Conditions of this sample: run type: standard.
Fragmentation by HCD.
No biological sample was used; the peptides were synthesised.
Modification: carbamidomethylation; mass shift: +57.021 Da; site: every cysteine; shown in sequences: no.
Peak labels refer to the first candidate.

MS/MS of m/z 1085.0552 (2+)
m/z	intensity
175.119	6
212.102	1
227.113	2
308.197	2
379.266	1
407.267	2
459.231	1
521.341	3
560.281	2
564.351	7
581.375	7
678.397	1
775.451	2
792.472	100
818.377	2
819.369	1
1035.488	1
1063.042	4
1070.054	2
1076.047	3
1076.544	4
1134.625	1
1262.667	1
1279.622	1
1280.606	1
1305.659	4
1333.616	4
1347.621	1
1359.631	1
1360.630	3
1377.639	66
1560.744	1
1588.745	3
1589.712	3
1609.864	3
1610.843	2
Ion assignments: y7 = 792.472 | b12 = 1377.639 | y5 = 581.375 | y5-NH3 = 564.351 | y1 = 175.119 | p-NH3^2 = 1076.544 | b14 = 1588.745 | y14 = 1609.864 | b12-NH3 = 1360.630 | p-H2O^2 = 1076.047 | y7-NH3 = 775.451 | b5 = 560.281 | b2-NH3 = 227.113 | PPIV internal = 407.267 | PPI internal = 308.197 | y11 = 1262.667 | b12-H2O = 1359.631 | a14 = 1560.744 | y10 = 1134.625 | y6-NH3 = 678.397 | b4 = 459.231 | b9 = 1035.488 | PN internal = 212.102
Best match: SRSQTPSYQNLDPNPPIVR [fairly high, 90%]
PTMs: none; Formula: C93H149N29O31; Calculated mass: 2168.0974 Da; Precursor error: -0.7 ppm; Bond coverage: 7 of 18; Observed mass: 2168.096 Da; Order not shown by the fragments: S1-Q4, P6-Y8, N10-D12, P13-N14, P15-V18